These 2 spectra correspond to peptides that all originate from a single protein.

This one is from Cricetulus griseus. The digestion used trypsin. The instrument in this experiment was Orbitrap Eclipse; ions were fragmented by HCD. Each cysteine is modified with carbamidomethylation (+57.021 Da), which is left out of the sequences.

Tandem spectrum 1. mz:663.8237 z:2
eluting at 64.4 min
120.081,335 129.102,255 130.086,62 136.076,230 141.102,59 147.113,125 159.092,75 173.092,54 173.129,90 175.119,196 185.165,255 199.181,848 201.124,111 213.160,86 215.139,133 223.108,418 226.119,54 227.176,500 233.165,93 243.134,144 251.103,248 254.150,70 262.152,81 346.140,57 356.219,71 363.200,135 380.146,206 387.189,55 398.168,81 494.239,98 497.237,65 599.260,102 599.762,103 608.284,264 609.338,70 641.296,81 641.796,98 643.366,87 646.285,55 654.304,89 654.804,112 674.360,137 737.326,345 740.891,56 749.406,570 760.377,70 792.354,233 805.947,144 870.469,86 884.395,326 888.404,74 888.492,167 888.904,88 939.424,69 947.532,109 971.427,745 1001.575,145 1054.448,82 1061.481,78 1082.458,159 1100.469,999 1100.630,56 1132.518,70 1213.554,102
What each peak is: [(120.081, "imm. F"), (175.119, "y1"), (199.181, "a2"), (215.139, "int LE-CO"), (227.176, "b2"), (243.134, "int LE"), (262.152, "y2"), (356.219, "b3"), (363.200, "y3"), (494.239, "y4"), (608.284, "y5"), (737.326, "y6"), (884.395, "y7"), (971.427, "y8"), (1082.458, "y9-H2O"), (1100.469, "y9"), (1213.554, "y10")]
Best match: LLESFENMTSR
Probability correct: 99%

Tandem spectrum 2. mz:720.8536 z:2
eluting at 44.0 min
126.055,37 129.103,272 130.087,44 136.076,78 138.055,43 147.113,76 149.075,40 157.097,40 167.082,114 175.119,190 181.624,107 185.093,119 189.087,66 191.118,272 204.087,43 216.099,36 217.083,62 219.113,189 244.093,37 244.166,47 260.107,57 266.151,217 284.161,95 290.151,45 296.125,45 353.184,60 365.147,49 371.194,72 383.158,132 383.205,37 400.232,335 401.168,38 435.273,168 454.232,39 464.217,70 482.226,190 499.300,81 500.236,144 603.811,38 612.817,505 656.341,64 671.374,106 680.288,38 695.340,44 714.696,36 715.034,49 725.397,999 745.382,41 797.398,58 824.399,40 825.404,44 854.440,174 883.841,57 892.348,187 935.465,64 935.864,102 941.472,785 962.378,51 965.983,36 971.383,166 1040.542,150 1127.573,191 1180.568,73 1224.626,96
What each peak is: [(157.097, "int PS-CO"), (167.082, "int PS-H2O"), (175.119, "y1"), (185.093, "int PS"), (189.087, "a2"), (217.083, "b2"), (266.151, "int PSV-H2O"), (284.161, "int PSV"), (296.125, "b3-H2O"), (371.194, "int PSVS"), (383.158, "b4-H2O"), (383.205, "y3-NH3"), (400.232, "y3"), (401.168, "b4"), (454.232, "int EVPQ"), (482.226, "b5-H2O"), (499.300, "y4"), (500.236, "b5"), (603.811, "y11-H2O++"), (612.817, "y11++"), (725.397, "y6"), (854.440, "y7"), (941.472, "y8"), (1040.542, "y9"), (1127.573, "y10"), (1224.626, "y11")]
Best match: DTPSVSEPEVPQR
Probability correct: 99%

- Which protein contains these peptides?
  Condensin complex subunit 1 (Ncapd2, A0A9J7GFE8).

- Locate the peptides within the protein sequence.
  LLESFENMTSR (127-137), DTPSVSEPEVPQR (589-601).

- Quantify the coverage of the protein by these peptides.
  In residues: 24 of 1391, or 2%.